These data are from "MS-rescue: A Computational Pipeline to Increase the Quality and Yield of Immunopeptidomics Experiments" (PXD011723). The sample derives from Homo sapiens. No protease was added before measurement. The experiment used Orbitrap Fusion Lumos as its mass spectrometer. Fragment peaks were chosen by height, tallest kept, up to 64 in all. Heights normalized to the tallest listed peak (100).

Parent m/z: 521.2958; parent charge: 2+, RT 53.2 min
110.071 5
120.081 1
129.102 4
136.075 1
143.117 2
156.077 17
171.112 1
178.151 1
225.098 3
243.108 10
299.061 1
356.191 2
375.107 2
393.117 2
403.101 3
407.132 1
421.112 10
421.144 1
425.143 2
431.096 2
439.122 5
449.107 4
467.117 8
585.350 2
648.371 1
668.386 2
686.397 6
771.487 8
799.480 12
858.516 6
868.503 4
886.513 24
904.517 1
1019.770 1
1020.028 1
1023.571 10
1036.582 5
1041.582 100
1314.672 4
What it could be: {"RLPAFTLSH": 0.99}
Modified residues: none | Elemental formula: C48H76N14O12 | Theoretical neutral mass: 1040.5767 Da | Mass error: +0.3 ppm | Explained intensity: 73% | Cleavages seen: 4 of 8 | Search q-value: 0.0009 | Observed mass: 1040.577 Da | Residues whose order the peaks leave open: R1-F5
Labelled peaks: [(156.077, "y1 +H"), (243.108, "y2 +S"), (356.191, "y3 +L"), (585.350, "b5"), (686.397, "b6 +T"), (799.480, "b7 +L"), (886.513, "b8 +S"), (225.098, "y2-H2O"), (668.386, "b6-H2O"), (868.503, "b8-H2O"), (771.487, "a7"), (858.516, "a8"), (1041.582, "p"), (110.071, "imm. H"), (120.081, "imm. F")]